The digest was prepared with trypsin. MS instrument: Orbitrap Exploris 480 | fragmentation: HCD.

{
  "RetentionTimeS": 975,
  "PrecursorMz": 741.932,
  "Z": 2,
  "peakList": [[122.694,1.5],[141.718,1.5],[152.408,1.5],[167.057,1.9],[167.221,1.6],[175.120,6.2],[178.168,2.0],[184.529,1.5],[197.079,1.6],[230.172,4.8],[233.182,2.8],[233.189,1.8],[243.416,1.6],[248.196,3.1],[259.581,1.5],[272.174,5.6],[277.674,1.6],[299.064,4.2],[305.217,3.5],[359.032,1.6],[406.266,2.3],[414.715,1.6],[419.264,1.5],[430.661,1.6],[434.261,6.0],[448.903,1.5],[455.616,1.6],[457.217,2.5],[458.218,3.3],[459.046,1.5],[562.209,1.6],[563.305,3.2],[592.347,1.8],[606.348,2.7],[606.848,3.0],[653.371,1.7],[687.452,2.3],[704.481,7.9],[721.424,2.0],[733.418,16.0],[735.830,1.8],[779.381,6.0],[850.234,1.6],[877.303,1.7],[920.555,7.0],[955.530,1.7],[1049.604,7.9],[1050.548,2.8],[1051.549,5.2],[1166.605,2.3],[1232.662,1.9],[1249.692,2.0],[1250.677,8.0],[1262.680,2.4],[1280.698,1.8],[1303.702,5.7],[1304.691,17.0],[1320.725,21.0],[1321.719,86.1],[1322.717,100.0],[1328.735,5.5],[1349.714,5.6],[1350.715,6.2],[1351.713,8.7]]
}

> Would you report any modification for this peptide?
Yes, modified as follows: a TMTpro tag on the N-terminus and a TMTpro tag on K5.

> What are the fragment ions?
175.120 → y1 +R
272.174 → y2 +P
704.481 → y3 +K(tmtpro)
920.555 → y5 +SE
1049.604 → y6 +E
434.261 → b1 +(tmtpro)-E
563.305 → b2 +E
779.381 → b4 +SE
606.348 → b5 2+ +K(tmtpro)
687.452 → y3-NH3
406.266 → a1
733.418 → p-NH3 2+
305.217 → cleaved tag
606.848 → b5 2+ M+1

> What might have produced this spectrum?
(tmtpro)-EESEK(tmtpro)PR
Match probability: 0.99
Other candidates: none close